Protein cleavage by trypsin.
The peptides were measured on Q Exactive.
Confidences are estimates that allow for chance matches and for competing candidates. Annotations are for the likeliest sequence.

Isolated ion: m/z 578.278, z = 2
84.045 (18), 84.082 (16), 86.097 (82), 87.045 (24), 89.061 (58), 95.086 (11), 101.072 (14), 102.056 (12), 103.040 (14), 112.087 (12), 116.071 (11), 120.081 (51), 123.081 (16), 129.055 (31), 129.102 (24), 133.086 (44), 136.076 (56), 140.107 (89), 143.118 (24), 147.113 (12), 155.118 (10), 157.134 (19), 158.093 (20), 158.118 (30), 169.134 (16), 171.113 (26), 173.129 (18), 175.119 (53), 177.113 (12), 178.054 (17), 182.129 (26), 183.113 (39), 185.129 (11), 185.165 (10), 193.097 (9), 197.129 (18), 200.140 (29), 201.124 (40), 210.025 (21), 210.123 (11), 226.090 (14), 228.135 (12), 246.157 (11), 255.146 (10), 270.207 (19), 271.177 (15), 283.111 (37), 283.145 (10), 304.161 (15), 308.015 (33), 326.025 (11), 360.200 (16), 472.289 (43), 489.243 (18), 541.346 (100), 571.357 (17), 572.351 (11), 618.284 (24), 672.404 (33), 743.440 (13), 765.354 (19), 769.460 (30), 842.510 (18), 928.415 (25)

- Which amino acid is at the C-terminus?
  Arginine, symbol R.

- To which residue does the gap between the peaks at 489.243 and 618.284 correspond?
  Here the gap is 129.041, a match for glutamate (E) with its residue mass of 129.043.

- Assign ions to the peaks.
  * 175.12 = y1 +R
* 360.20 = y4 +AGG
* 489.24 = y5 +E
* 618.28 = y6 +E
* 765.35 = y7 +F
* 928.42 = y8 +Y
* 228.14 = b2 +QV
* 158.09 = y1-17
* 210.12 = b2-18
* 101.07 = a1
* 200.14 = a2
* 84.05 = immonium E-18
* 102.06 = immonium E
* 112.09 = immonium R-17
* 120.08 = immonium F
* 136.08 = immonium Y

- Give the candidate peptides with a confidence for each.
  QVYFEEAGGR, very high, 99%

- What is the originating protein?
  5-oxoprolinase (ATP-hydrolyzing) (MSMEI_3879, I7G417), residues 382 to 391.

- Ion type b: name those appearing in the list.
  b2.